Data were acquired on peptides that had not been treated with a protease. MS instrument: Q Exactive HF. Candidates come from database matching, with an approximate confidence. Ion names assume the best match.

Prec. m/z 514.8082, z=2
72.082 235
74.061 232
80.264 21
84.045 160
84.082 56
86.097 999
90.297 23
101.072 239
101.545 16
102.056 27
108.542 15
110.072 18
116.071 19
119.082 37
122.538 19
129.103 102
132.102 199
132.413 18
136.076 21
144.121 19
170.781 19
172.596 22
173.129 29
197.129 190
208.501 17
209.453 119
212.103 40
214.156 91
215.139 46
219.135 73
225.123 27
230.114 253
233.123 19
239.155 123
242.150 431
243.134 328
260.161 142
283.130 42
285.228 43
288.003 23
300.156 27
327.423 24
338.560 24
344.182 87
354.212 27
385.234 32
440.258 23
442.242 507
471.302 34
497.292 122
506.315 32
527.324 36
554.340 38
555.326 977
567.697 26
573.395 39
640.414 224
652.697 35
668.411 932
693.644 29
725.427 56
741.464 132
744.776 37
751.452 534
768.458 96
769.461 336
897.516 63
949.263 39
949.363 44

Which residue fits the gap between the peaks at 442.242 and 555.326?
The distance between the peaks is 113.084, which fits the residue mass of leucine or isoleucine (L/I), 113.084.

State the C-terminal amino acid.
The residue is leucine or isoleucine (L/I).

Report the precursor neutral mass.
The expression (m/z − 1.00728) × 2 evaluates to 1027.602 Da.

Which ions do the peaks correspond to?
132.102	y1
260.161	y2
442.242	b4
555.326	b5
668.411	b6
769.461	b7
385.234	b7++
897.516	b8
242.150	y2-H2O
243.134	y2-NH3
344.182	y3-NH3
751.452	b7-H2O
440.258	b8-H2O++
74.061	a1
640.414	a6
741.464	a7
197.129	int(LT-H2O)
212.103	int(TQ-H2O)
215.139	int(LT)
230.114	int(TQ)
84.045	imm. Q-NH3
86.097	imm. L/I
101.072	imm. Q

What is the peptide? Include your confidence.
TRSPLLTQL
Posterior probability: 98%

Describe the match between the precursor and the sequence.
Calc. m/z 514.8086, error -0.7 ppm.